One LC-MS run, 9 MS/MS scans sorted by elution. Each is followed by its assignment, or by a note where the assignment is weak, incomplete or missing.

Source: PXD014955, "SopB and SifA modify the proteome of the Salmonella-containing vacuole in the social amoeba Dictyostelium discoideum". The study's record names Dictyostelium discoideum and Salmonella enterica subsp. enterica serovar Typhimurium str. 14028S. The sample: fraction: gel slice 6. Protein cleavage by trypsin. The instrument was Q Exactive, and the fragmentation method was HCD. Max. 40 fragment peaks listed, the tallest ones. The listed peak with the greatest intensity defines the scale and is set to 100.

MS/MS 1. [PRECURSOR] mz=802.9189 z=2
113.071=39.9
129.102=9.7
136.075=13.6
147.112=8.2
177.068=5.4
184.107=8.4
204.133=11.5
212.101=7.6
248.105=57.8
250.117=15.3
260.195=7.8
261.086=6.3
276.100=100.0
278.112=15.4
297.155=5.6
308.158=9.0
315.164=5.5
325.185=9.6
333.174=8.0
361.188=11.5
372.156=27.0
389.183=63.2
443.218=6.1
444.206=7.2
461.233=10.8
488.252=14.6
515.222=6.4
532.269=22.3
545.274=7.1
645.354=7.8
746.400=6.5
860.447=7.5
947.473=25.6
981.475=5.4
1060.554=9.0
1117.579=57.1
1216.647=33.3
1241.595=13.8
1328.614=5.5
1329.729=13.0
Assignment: (+57.02)-M(+15.99)ALVGLSNTLAQEGK
Probability correct: 0.70
Interpreted peaks: y1 147.112, y2 204.133, y3 333.174, y4 461.233, y5 532.269, y6 645.354, y7 746.400, y8 860.447, y9 947.473, y10 1060.554, y11 1117.579, y12 1216.647, y13 1329.729, b2 276.100, b3 389.183, b4 488.252, b5 545.274, y1-H2O 129.102, y3-H2O 315.164, y4-H2O 443.218, y4-NH3 444.206, b2-CH4SO 212.101, b3-CH4SO 325.185, a1 177.068, a2 248.105, a3 361.188

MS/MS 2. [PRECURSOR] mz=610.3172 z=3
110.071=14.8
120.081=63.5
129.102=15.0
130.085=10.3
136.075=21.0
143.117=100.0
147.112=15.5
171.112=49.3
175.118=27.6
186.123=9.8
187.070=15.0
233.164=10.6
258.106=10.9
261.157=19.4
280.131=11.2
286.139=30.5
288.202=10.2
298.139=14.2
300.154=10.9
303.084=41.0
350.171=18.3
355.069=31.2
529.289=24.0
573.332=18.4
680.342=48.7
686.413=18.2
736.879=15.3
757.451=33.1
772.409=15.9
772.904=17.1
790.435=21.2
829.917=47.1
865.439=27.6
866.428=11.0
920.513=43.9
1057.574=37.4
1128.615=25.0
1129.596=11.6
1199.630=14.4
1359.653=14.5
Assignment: VADAIC(+57.02)AAHYALE(+14.02)AALR
Probability correct: 0.85
Precursor error: -0.2 ppm
Explained intensity: 68%
From protein: Proliferation-associated protein A (prlA, Q1ZXG4)
Protein positions: 145-161
Interpreted peaks: y1 175.118, y2 288.202, y5 573.332, y6 686.413, y7 757.451, y8 920.513, y9 1057.574, y9++ 529.289, y10 1128.615, y11 1199.630, y12++ 680.342, y13++ 736.879, y14++ 772.409, y15++ 829.917, y16++ 865.439, b2 171.112, b3 286.139, a2 143.117, int(AD) 187.070, int(ADA) 258.106, int(DAI) 300.154, H immonium 110.071, Y immonium 136.075, y14++ isotope 772.904

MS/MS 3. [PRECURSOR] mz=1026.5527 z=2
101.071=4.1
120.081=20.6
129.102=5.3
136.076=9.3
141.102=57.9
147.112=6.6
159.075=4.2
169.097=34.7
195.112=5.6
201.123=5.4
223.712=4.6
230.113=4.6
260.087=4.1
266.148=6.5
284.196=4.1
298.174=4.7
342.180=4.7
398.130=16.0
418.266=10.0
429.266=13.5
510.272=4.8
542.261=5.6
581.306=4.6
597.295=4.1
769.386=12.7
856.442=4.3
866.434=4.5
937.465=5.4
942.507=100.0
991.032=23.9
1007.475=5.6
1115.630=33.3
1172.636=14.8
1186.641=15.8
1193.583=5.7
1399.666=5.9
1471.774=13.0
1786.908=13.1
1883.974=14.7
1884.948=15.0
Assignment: APPPFAD(+57.02)LAPSASILETGIK
Probability correct: 0.40
Interpreted peaks: y1 147.112, y4 418.266, y11 1115.630, y14 1471.774, y18 1883.974, y18++ 942.507, y19++ 991.032, b2 169.097, b3 266.148, b5 510.272, b6 581.306, b8 866.434, b9 937.465, y1-H2O 129.102, a2 141.102, int(SA) 159.075, int(PP) 195.112, int(SI) 201.123, int(PPF) 342.180, F immonium 120.081

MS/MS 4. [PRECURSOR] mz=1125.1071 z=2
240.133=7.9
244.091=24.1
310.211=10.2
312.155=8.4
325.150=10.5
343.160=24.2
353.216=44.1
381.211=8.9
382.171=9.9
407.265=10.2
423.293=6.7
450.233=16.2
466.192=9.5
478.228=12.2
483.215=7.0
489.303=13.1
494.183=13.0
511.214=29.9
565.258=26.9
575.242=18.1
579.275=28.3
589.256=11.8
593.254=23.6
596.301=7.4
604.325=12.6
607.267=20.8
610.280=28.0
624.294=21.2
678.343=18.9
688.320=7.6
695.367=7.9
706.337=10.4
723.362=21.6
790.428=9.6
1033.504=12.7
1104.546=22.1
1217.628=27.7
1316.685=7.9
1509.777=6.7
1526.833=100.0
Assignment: IN(-17.03)GINEVPLVIANESVDTLQK
Probability correct: 0.65
Also possible: INGIN(-17.03)EVPLVIANESVDTLQK (0.05)
Interpreted peaks under the best match: y4 489.303, y5 604.325, y7 790.428, y9 1033.504, y10 1104.546, y11 1217.628, y12 1316.685, y14 1526.833, b4 381.211, b6 624.294, b7 723.362, b5-NH3 478.228, b6-NH3 607.267, b7-NH3 706.337, a3 240.133, a4 353.216, a6 596.301, a7 695.367, int(NE) 244.091, int(VPL) 310.211, int(NEV-H2O) 325.150, int(NEV) 343.160, int(N(-17.03)GIN) 382.171, int(PLVI) 423.293

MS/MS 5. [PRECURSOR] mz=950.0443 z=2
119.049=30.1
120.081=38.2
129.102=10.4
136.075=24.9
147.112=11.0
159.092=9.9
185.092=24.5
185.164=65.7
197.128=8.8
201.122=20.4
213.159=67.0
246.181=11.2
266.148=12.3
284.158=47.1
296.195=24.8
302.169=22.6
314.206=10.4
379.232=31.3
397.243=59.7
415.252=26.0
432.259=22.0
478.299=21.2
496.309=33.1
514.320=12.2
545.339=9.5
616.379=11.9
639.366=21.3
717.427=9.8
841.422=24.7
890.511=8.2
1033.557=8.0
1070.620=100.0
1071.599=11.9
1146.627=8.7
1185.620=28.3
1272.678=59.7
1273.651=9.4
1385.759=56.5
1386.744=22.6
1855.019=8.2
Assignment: LVTTVLSDPE(+14.02)LTALWVK
Probability correct: 0.85
Precursor error: -1.3 ppm
Explained intensity: 69%
From protein: Aspartate aminotransferase, cytoplasmic (aatB, Q54SF7)
Protein positions: 331-347
Interpreted peaks: y1 147.112, y2 246.181, y3 432.259, y4 545.339, y5 616.379, y6 717.427, y9 1070.620, y11 1272.678, y12 1385.759, b2 213.159, b3 314.206, b4 415.252, b5 514.320, y1-H2O 129.102, b3-H2O 296.195, b4-H2O 397.243, b5-H2O 496.309, a2 185.164, int(VT) 201.122, int(VTT-H2O) 284.158, int(VTT) 302.169, int(PE(+14.02)LTAL) 639.366, W immonium 159.092

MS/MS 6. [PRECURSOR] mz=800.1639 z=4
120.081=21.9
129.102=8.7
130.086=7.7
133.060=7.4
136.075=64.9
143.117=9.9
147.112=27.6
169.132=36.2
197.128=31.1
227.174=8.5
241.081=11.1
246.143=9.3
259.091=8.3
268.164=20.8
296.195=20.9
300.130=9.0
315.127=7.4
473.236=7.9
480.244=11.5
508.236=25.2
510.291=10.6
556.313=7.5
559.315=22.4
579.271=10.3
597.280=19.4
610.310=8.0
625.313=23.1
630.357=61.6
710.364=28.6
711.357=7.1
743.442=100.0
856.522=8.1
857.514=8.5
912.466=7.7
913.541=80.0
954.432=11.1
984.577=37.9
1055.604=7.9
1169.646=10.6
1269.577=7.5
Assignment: EEAPVAIEDLSNPVVVDSYNAAGIIANNAIK isolated at M+1
Probability correct: 0.75
Also possible: EEAPVAIEDLSN(+0.98)PVVVDSYNAAGIIANNAIK (0.15)
From protein: Proliferation-associated protein A (prlA, Q1ZXG4)
Protein positions: 10-40
Interpreted peaks under the best match: y1 147.112, y5 559.315, y6 630.357, y7 743.442, y8 856.522, y9 913.541, y10 984.577, y11 1055.604, y12 1169.646, b2 259.091, b6 597.280, b7 710.364, b9 954.432, y1-H2O 129.102, y1-NH3 130.086, b2-H2O 241.081, b5-H2O 508.236, b6-H2O 579.271, int(PV-CO) 169.132, int(PV) 197.128, int(II) 227.174, int(APV) 268.164, int(PVV) 296.195, int(ANN) 300.130, int(PVAIE) 510.291, int(PVAIED) 625.313, Y immonium 136.075

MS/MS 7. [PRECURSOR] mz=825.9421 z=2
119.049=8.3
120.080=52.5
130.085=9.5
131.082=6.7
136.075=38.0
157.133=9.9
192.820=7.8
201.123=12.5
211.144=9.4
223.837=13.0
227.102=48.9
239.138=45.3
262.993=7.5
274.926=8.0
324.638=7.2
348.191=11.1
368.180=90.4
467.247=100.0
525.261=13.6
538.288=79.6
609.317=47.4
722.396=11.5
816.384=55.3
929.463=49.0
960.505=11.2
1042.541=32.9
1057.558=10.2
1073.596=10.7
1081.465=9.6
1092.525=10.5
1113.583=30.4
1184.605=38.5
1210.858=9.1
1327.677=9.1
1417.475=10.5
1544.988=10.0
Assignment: (+27.99)-LPEVAALIYQNTYK
Probability correct: 0.90
Precursor error: +1.9 ppm
Explained intensity: 75%
From protein: Citrate synthase, mitochondrial (cs, Q553V1)
Protein positions: 200-213
Interpreted peaks: y4 525.261, y6 816.384, y7 929.463, y8 1042.541, y9 1113.583, y10 1184.605, b2 239.138, b3 368.180, b4 467.247, b5 538.288, b6 609.317, b7 722.396, y1-NH3 130.085, a2 211.144, int(PE) 227.102, Y immonium 136.075

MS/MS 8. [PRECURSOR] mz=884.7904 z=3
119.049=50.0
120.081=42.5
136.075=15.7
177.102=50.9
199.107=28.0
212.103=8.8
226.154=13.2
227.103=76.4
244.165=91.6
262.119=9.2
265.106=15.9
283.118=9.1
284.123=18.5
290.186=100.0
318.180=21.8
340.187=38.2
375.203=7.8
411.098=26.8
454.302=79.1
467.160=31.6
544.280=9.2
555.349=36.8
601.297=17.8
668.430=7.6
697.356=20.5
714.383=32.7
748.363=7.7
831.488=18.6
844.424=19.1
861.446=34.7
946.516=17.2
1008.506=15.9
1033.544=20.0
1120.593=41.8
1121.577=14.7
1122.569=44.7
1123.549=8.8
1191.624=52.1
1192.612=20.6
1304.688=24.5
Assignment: (+57.02)-FLGPELFFNPEIASSDYLTPLPK
Probability correct: 0.45
Also possible: FLGPE(+57.02)LFFNPEIASSDYLTPLPK (0.10)
Interpreted peaks under the best match: y2 244.165, y4 454.302, y5 555.349, y6 668.430, y7 831.488, y8 946.516, y9 1033.544, y10 1120.593, y11 1191.624, y12 1304.688, b2 318.180, b3 375.203, b5 601.297, b6 714.383, b7 861.446, b8 1008.506, b9 1122.569, y2-H2O 226.154, a1 177.102, a2 290.186, int(TP) 199.107, int(NP) 212.103, int(PE) 227.103, int(FN) 262.119, int(GPE) 284.123, int(PEL) 340.187, int(PELFFN) 748.363, F immonium 120.081, Y immonium 136.075

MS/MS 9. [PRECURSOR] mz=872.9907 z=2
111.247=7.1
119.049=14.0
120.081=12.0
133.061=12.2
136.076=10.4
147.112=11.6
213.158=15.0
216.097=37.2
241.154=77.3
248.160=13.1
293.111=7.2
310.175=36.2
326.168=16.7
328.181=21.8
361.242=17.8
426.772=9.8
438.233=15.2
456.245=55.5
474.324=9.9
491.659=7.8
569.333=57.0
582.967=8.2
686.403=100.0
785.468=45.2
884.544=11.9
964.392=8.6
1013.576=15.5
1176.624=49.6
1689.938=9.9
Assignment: (+27.99)-LVSQIYEVVPDILTK
Probability correct: 0.90
Precursor error: +0.6 ppm
Explained intensity: 87%
From protein: Citrate synthase, mitochondrial (cs, Q553V1)
Protein positions: 368-382
Interpreted peaks: y1 147.112, y2 248.160, y3 361.242, y4 474.324, y6 686.403, y7 785.468, y8 884.544, y9 1013.576, y10 1176.624, b2 241.154, b3 328.181, b4 456.245, b5 569.333, b3-H2O 310.175, b4-H2O 438.233, a2 213.158, int(SQ) 216.097, int(YE) 293.111, int(PDI) 326.168, Y immonium 136.076